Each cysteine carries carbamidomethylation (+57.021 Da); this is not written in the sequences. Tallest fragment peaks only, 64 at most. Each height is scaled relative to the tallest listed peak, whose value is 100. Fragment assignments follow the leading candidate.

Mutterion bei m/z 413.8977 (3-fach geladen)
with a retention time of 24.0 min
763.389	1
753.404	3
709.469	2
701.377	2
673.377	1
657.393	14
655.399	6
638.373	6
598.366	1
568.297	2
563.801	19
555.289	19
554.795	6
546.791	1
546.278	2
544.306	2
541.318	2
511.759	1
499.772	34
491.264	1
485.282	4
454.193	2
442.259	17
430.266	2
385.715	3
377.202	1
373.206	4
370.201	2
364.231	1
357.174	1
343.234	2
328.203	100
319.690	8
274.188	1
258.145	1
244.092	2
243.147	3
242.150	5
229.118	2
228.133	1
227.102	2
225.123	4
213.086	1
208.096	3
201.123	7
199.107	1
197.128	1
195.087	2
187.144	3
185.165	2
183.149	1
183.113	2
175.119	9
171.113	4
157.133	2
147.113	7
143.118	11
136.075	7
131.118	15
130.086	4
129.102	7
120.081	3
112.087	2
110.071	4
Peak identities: 175.12 = y1 +R, 274.19 = y2 +V, 655.40 = y5 +PQR, 328.20 = y5^2+, 385.72 = y6^2+ +D, 442.26 = y7^2+ +I, 499.77 = y8^2+ +D, 563.80 = y9^2+ +Q, 242.15 = b2 +LQ, 357.17 = b3 +D, 541.32 = y4-NH3, 638.37 = y5-NH3, 319.69 = y5-NH3^2+, 753.40 = y6-NH3, 377.20 = y6-NH3^2+, 491.26 = y8-NH3^2+, 554.80 = y9-H2O^2+, 555.29 = y9-NH3^2+, 225.12 = b2-NH3, 201.12 = int(DI-CO), 213.09 = int(DP), 229.12 = int(DI), 244.09 = int(QD), 112.09 = Imm-R-NH3
What it could be:
1) LQDIDPQRVR	99%
Theoretical neutral mass: 1238.6731 Da
Error: -1.5 ppm
Matched intensity: 66%
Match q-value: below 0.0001
Measured neutral mass: 1238.671 Da

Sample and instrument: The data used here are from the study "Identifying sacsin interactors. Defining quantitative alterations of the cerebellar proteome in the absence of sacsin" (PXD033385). Species listed for the study: Homo sapiens and Mus musculus. Recorded for this sample: strain: C57BL/6; material: cerebellum; genotype: wild type; extract: whole tissue lysate (8 M urea); method: Orbitrap Exploris 480. Proteins were subjected to digestion with trypsin. Frag. method: HCD.